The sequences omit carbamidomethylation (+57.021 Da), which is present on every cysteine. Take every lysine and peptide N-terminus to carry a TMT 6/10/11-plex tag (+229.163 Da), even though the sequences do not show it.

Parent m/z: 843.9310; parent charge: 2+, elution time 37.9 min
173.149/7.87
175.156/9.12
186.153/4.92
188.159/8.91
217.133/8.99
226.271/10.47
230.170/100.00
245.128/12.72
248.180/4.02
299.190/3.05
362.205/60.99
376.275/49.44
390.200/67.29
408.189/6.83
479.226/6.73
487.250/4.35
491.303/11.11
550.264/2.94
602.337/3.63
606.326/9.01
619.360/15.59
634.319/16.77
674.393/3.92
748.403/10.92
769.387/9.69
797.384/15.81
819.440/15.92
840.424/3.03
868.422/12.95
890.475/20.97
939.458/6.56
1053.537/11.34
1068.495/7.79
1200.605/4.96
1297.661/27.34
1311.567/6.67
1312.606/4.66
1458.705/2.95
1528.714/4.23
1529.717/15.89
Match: CPFYAAEQDK
Match probability: 99%
Not ruled out: none in contention
PTMs: only the fixed ones
Error: -0.9 ppm
Matched intensity: 86%
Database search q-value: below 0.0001
Source protein: Heme oxygenase 2 (HMOX2, P30519)
Position in protein: 265-274
Protein's organism: Homo sapiens
Neutral mass: 1685.847 Da
Matched peaks:
y1 376.275
y2 491.303
y3 619.360
y4 748.403
y5 819.440
y6 890.475
y7 1053.537
y8 1200.605
y9 1297.661
b1 390.200
b2 487.250
b3 634.319
b4 797.384
b5 868.422
b6 939.458
b7 1068.495
y3-17 602.337
a1 362.205
a3 606.326
a4 769.387
a5 840.424
int. PF-28 217.133
int. PF 245.128
int. PFY 408.189
int. PFYA 479.226
int. PFYAA 550.264
intact tag 230.170

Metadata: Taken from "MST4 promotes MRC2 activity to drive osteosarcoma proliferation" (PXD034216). The material is from Homo sapiens. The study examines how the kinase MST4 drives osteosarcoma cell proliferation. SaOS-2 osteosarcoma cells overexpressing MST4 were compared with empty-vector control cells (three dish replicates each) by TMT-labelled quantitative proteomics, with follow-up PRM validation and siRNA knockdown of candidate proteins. Sample conditions: strain: SaOS-2; material: osteosarcoma cells; tmt mix: MST4 overexpression and empty vector control, three replicates each. Peptides were produced with trypsin as the protease. Instrument = Orbitrap Fusion; fragmentation = HCD.